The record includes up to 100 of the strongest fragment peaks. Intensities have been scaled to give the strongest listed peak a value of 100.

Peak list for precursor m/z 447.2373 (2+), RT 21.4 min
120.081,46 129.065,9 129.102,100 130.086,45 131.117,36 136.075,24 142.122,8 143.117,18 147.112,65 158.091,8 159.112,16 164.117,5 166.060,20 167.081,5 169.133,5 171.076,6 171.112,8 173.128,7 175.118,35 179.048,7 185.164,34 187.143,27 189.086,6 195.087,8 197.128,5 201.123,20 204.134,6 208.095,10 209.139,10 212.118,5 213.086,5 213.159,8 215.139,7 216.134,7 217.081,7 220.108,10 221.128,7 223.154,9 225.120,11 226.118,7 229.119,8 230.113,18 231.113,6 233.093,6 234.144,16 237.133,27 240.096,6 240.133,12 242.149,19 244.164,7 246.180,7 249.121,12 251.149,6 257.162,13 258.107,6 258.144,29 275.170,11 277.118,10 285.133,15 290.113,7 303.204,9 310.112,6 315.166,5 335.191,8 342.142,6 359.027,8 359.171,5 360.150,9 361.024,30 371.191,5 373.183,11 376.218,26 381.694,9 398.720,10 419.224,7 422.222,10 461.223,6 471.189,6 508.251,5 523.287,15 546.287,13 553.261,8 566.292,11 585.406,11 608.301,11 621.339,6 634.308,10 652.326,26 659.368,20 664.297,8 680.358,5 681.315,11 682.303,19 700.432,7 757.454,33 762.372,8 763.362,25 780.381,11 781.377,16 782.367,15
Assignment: LQEFTQK
ID confidence: confident
Chemical formula: C40H64N10O13; Theoretical neutral mass: 892.4654 Da; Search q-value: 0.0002; Protein: Synaptonemal complex central element protein 2 (Syce2, Q505B8); Species: Mus musculus; Measured neutral mass: 892.460 Da
What each peak is:
- y1, 147.112
- y2, 275.170
- y3, 376.218
- y4, 523.287
- y5, 652.326
- y6, 780.381
- b2, 242.149
- b3, 371.191
- y1-H2O, 129.102
- y1-NH3, 130.086
- y2-NH3, 258.144
- y6-H2O, 762.372
- y6-NH3, 763.362
- y6-H2O 2+, 381.694
- b2-NH3, 225.120
- imm. F, 120.081

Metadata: The sample analysed here came from Mus musculus. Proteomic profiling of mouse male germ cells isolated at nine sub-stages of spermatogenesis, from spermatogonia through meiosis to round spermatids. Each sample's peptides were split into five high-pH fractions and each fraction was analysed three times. Sample details: material: male germ cells; fraction: fraction 1. Proteins were cut into peptides with trypsin. The instrument in this experiment was Q Exactive HF; ions were fragmented by HCD.